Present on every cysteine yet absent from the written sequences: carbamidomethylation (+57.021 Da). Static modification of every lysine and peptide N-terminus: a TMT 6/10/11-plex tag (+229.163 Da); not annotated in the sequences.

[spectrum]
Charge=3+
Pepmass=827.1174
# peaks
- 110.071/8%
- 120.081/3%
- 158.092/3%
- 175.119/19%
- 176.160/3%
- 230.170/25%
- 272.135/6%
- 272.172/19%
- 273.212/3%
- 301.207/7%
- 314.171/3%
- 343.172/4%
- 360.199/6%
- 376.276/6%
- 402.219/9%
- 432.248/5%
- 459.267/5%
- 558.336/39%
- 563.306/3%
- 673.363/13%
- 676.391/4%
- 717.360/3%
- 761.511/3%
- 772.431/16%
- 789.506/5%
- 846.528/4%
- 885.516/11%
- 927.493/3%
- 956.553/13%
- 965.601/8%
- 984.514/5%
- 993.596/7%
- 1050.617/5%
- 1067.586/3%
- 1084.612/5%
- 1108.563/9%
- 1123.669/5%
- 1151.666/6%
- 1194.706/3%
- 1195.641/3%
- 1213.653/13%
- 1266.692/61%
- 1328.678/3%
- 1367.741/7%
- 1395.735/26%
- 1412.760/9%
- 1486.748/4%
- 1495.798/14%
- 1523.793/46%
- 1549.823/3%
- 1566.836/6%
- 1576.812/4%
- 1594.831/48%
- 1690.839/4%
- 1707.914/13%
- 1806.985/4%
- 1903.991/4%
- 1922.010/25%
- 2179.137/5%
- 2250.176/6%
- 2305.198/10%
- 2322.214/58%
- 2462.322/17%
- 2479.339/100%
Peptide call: AMKGFGTDEQAIVDVVANR, secure, 99%
Modified residues: only the fixed ones | Explained intensity: 78% | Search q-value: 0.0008 | Protein: Annexin A7 (ANXA7, P20073) | Location: 197-215 | Neutral mass: 2478.330 Da | Stretches of unproven order: A17-N18
Fragment assignments: 175.119 y1+ | 360.199 y3+ | 459.267 y4+ | 558.336 y5+ | 673.363 y6+ | 772.431 y7+ | 885.516 y8+ | 956.553 y9+ | 1084.612 y10+ | 1213.653 y11+ | 1328.678 y12+ | 1486.748 y14+ | 1690.839 y16+ | 2179.137 y18+ | 301.207 b1+ | 432.248 b2+ | 789.506 b3+ | 846.528 b4+ | 993.596 b5+ | 1050.617 b6+ | 1151.666 b7+ | 1266.692 b8+ | 1395.735 b9+ | 1523.793 b10+ | 1594.831 b11+ | 1707.914 b12+ | 1806.985 b13+ | 1922.010 b14+ | 158.092 y1-NH3+ | 272.135 y2-NH3+ | 343.172 y3-NH3+ | 1067.586 y10-NH3+ | 1195.641 y11-H2O+ | 1576.812 b11-H2O+ | 1903.991 b14-H2O+ | 273.212 a1+ | 761.511 a3+ | 965.601 a5+ | 1123.669 a7+ | 1367.741 a9+ | 1495.798 a10+ | 1566.836 a11+ | 2479.339 p+ | 314.171 internal VDV | 120.081 imm(F) | 230.170 intact tag

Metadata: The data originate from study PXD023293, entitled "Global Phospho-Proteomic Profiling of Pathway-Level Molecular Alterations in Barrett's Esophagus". The sample material stems from Homo sapiens. Recorded for this sample: material: esophageal biopsy; multiplexed: Barrett's esophagus, paired adjacent normal and non-Barrett's control biopsies. Proteolysis was carried out with trypsin. Mass spectrometer: Q Exactive HF-X. Charge deconvolution was applied to those fragments whose charge was readable.